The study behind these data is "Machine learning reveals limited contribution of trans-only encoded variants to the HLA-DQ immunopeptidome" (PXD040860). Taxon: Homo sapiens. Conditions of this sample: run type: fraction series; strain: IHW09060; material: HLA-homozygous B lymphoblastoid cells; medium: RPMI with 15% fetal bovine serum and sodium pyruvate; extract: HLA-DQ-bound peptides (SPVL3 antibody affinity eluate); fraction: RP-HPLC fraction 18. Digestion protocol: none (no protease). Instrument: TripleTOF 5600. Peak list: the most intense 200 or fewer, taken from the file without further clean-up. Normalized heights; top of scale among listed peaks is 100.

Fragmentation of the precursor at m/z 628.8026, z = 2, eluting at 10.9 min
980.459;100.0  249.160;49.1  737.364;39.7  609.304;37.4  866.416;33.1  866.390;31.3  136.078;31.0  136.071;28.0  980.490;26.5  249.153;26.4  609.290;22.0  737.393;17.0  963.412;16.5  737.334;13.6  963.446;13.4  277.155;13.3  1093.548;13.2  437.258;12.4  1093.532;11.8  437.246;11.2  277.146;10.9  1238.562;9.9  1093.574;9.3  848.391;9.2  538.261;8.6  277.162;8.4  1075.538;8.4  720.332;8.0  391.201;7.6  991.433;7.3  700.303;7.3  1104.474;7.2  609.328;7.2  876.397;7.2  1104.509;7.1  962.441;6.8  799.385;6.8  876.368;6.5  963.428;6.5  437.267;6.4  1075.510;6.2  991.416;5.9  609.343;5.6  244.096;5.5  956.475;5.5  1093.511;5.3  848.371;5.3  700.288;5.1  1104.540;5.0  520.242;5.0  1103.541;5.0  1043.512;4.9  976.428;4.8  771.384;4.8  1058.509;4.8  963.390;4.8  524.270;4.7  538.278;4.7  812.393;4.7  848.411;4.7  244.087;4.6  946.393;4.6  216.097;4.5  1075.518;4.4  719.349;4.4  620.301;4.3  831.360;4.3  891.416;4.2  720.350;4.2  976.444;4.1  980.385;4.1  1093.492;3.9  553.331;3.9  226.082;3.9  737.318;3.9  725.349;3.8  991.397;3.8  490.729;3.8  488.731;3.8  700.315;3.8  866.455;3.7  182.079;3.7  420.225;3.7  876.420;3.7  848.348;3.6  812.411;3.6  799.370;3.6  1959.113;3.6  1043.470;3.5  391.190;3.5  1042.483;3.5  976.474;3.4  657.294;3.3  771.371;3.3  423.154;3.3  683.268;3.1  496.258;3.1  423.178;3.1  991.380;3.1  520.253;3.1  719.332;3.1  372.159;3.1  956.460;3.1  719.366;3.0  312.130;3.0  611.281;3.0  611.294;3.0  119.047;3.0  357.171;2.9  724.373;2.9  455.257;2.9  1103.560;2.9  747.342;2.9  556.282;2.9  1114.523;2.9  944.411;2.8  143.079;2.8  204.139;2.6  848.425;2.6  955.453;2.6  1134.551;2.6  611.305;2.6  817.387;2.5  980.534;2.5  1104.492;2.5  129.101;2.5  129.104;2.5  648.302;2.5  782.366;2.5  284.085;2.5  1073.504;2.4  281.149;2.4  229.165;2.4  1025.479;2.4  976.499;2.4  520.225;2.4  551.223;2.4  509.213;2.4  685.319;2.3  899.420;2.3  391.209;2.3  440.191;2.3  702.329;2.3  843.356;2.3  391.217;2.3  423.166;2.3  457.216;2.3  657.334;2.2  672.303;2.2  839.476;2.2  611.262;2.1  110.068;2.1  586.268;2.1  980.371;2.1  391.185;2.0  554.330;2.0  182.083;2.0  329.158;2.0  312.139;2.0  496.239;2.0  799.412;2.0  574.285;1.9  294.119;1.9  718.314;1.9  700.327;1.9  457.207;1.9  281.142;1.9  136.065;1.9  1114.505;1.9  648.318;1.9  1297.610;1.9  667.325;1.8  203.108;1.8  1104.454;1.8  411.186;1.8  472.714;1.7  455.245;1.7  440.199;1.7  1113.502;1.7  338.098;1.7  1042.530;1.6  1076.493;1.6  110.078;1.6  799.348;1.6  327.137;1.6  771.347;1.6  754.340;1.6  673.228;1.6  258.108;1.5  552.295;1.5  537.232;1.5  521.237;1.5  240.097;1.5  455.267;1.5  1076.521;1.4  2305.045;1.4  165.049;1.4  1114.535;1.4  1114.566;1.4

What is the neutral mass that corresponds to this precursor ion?
1255.591 Da [(m/z − 1.00728) × 2].

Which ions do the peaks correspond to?
136.078 → immonium Y
182.079 → y1
216.097 → internal NE-CO
226.082 → internal NE-H2O
240.097 → internal EQ-H2O
244.096 → internal NE
249.160 → a2
258.108 → internal EQ
277.155 → b2
281.149 → y2
329.158 → internal GDR
372.159 → internal NEQ
391.201 → b3
420.225 → y3-NH3
437.246 → y3
457.216 → internal QGDR
488.731 → b8^2
490.729 → y8^2
520.242 → b4
521.237 → b4 isotope
538.261 → b9^2
552.295 → y4
609.304 → y5
620.301 → parent-NH3^2
648.302 → b5
719.349 → y6-H2O
720.332 → y6-NH3
720.350 → y6-H2O isotope
737.364 → y6
848.391 → y7-H2O
866.390 → y7
962.441 → y8-H2O
963.412 → y8-NH3
963.428 → y8-H2O isotope
976.444 → b8
980.459 → y8
1058.509 → b9-NH3
1075.518 → b9
1076.493 → y9-NH3
1076.521 → b9 isotope
1093.532 → y9

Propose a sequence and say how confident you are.
YLNEQGDRVY, fairly high, 90%; else YGGLFAGAEERS, very low, 5%

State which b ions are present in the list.
b2, b3, b4, b5, b8 and b9.